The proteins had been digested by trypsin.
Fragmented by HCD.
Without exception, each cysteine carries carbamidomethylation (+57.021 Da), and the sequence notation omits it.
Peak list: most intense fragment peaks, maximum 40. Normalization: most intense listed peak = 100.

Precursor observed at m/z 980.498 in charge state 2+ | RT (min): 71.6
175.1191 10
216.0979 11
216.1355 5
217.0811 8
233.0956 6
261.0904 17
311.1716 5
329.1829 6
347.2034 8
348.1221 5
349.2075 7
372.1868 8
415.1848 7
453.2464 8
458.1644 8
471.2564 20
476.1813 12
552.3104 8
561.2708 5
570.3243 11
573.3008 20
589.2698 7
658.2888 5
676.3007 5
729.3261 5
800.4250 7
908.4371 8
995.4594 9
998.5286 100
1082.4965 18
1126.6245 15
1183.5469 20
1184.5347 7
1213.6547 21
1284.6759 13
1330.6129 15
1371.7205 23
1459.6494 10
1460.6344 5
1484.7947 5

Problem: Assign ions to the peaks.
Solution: y1 = 175.1191, SQ internal = 216.0979, SK internal = 216.1355, ES internal = 217.0811, a2 = 233.0956, b2 = 261.0904, SQL-H2O internal = 311.1716, SQL internal = 329.1829, y3 = 347.2034, b3 = 348.1221, b4-H2O = 458.1644, b4 = 476.1813, a5 = 561.2708, y5 = 573.3008, b5 = 589.2698, b6-H2O = 658.2888, b6 = 676.3007, b7-H2O = 729.3261, y8 = 800.4250, y10 = 998.5286, y11 = 1126.6245, y12 = 1213.6547, y13 = 1284.6759, y14 = 1371.7205, y15 = 1484.7947

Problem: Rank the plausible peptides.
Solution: MESQLSASKPTGGLPETAR (99%)

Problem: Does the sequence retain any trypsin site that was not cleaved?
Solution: Missed sites: 0.

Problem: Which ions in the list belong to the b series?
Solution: b2, b3, b4, b5 and b6.